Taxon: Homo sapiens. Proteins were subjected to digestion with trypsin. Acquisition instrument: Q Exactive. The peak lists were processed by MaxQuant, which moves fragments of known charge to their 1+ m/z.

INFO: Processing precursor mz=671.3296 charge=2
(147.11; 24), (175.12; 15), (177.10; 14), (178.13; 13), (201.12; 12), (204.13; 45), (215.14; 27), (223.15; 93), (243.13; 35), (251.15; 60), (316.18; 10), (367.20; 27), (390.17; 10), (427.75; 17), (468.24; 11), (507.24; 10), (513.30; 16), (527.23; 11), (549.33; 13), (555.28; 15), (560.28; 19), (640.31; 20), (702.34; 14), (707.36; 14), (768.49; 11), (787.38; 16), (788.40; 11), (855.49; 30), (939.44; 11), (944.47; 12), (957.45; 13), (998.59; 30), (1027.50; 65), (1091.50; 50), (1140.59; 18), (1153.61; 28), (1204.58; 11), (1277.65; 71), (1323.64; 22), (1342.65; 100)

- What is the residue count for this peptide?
  11 amino acid residues.

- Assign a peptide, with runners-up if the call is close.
  HIM[Oxidation]EIFSTYGK, probability 99%

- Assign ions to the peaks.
  y1+ = 147.11, y2+ = 204.13, internal EI-CO = 215.14, a2+ = 223.15, internal EI = 243.13, b2+ = 251.15, y3+ = 367.20, internal IM[Oxidation]E = 390.17, y4+ = 468.24, b4+ = 527.23, y5+ = 555.28, b5+ = 640.31, y6+ = 702.34, b6+ = 787.38, y8+ = 944.47, b8-H2O+ = 957.45, y9-CH4SO+ = 1027.50, y9+ = 1091.50, y10-CH4SO+ = 1140.59, y10+ = 1204.58

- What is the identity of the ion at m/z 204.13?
  For m/z 204.13, the assignment is y2+: the last 2 residues (GK), charge 1+.

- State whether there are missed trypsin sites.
  Missed sites: 0.

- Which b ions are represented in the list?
  b2, b4, b5 and b6.

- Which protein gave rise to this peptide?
  RNA-binding protein with serine-rich domain 1 (RNPS1, Q15287), residues 176 to 186.